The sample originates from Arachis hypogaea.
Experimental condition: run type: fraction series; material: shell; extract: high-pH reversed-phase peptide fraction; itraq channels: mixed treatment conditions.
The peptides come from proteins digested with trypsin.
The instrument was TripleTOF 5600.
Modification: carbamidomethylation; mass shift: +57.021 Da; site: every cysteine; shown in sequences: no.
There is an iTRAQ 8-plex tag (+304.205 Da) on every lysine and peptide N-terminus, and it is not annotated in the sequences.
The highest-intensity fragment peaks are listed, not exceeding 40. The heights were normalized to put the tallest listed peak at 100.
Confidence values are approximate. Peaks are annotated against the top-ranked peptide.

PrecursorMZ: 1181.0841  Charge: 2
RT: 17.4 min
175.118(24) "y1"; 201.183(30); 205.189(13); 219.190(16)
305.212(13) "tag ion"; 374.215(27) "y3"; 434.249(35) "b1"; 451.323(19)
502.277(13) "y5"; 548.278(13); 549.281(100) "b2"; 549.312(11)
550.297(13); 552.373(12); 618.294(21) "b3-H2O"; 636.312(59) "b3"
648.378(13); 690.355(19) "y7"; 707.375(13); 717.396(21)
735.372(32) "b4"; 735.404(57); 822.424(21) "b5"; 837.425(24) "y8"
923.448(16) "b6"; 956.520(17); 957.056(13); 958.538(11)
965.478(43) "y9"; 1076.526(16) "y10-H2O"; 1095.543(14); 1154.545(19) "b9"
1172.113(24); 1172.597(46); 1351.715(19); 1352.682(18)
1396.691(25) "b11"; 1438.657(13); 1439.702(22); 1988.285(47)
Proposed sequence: EDSVSTSGSLEQFSTGAAQR, secure
Modifications: only the fixed ones; Formula: C90[13C]7H157N28[15N]O39; Calculated monoisotopic mass: 2360.1399 Da; Precursor error: +5.8 ppm; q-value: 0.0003; Precursor neutral mass: 2360.154 Da; Order taken from the database: S7-S9, L10-E11, S14-T15, G16-A17, A18-Q19